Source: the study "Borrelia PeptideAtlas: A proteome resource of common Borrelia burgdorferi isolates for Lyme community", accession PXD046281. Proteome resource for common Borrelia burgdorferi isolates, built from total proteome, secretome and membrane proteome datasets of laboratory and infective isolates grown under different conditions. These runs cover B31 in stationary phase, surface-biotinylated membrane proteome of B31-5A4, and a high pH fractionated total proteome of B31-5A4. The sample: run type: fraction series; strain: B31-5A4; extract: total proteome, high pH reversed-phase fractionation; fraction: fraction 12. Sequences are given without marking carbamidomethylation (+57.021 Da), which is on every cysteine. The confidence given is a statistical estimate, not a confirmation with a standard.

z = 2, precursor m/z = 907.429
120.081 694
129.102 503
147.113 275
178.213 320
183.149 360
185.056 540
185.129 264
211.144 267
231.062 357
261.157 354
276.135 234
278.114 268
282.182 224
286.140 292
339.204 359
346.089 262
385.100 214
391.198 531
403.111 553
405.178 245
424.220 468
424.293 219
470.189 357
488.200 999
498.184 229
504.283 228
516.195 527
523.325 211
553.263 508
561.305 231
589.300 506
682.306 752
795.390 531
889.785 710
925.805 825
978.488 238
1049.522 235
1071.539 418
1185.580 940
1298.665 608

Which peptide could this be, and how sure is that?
{"N[Deamidated]DDGLINYLIEEYNK": "99%"}

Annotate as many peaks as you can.
ion	m/z
a5	488.20
y9	1185.58
y5	682.31
y10	1298.67
b4	403.11
int(INY)	391.20
y6	795.39
b5	516.20
y4	553.26
y1-H2O	129.10
y3	424.22
y8	1071.54
b2	231.06
y2	261.16
int(DGL)	286.14
y1	147.11
int(NY)	278.11
b3	346.09
b5-H2O	498.18
int(LINY)	504.28
b4-H2O	385.10

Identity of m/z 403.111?
It is b4 at m/z 403.111: the first 4 residues (NDDG), charge 1+.

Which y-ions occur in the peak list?
y1, y2, y3, y4, y5, y6, y8, y9 and y10.

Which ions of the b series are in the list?
b2, b3, b4 and b5.